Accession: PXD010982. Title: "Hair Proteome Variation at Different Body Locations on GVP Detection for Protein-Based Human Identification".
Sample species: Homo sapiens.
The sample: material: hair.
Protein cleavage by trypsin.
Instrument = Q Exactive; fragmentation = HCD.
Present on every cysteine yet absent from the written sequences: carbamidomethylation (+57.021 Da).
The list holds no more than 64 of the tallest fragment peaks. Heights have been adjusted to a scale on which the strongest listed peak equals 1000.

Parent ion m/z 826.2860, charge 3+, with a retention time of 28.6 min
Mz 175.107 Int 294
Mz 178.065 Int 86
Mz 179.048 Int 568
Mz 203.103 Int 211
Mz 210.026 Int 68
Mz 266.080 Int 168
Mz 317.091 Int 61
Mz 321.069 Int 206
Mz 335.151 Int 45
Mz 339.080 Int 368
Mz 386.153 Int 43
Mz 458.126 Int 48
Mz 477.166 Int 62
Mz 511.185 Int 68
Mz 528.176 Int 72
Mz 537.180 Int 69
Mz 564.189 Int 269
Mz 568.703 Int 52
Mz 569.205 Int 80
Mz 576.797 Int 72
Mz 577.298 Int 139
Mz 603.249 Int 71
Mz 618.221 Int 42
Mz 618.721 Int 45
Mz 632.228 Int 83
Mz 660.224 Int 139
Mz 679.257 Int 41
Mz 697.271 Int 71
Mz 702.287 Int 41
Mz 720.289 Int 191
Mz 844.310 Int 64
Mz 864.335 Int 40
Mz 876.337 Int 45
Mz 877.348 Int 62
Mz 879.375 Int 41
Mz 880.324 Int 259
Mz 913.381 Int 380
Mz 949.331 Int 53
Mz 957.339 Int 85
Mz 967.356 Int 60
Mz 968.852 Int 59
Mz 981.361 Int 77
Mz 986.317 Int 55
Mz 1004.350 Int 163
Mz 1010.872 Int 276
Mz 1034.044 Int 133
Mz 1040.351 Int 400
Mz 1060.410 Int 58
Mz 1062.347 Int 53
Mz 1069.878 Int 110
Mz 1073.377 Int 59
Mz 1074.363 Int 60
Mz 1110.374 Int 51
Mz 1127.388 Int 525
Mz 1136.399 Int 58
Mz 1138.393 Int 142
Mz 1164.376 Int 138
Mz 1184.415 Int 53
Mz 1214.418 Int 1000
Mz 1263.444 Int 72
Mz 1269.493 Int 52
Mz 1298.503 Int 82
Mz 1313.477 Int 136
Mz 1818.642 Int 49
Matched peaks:
179.048: y1 +C
339.080: y2 +C
564.189: y4 +PQ
720.289: y5 +R
880.324: y6 +C
1040.351: y7 +C
1127.388: y8 +S
1214.418: y9 +S
1313.477: y10 +V
203.103: b2 +TT
660.224: b5 +CCH
844.310: b7 +PS
1004.350: b8 +C
1164.376: b9 +C
1263.444: b10 +V
632.228: b10++
957.339: b15++
1069.878: b17++ +PQ
321.069: y2-H2O
1110.374: y8-NH3
968.852: y15-H2O++
986.317: b8-H2O
175.107: a2
386.153: internal PQC
458.126: internal CCH
Sequence: TTCCHPSCCVSSCCRPQCC
Estimated probability: 0.99
Molecular formula: C89H145N33O34S8
Cleavages seen: 13 of 18
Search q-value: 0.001
Measured neutral mass: 2475.836 Da